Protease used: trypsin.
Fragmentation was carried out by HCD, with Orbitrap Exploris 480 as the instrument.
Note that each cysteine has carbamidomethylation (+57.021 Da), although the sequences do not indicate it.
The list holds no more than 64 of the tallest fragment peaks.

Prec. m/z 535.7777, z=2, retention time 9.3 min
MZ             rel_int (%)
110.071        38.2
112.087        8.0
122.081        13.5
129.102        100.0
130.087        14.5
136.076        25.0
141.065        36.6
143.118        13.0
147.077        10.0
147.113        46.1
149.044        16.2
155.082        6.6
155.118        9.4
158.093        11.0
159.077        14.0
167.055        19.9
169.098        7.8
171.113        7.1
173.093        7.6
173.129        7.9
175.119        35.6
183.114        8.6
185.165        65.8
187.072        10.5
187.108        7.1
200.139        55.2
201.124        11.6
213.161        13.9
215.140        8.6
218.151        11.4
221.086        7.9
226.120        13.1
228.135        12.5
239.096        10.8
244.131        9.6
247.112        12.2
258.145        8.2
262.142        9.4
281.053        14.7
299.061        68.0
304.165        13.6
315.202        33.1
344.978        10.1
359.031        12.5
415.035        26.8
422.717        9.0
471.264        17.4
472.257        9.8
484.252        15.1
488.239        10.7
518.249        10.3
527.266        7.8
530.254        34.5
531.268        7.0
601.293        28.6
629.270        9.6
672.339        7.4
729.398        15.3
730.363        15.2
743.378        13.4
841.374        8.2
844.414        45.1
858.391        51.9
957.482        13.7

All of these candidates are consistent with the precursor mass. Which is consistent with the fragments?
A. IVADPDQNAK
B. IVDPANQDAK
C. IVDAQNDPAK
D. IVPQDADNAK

C, which is IVDAQNDPAK.

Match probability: 0.99
Peak labels: 129.102 is y1-H2O | 130.087 is y1-NH3 | 147.113 is y1 | 185.165 is a2 | 200.139 is y2-H2O | 201.124 is y2-NH3 | 213.161 is b2 | 218.151 is y2 | 315.202 is y3 | 527.266 is precursor-NH3(2+) | 672.339 is y6 | 743.378 is y7 | 841.374 is y8-NH3 | 858.391 is y8 | 957.482 is y9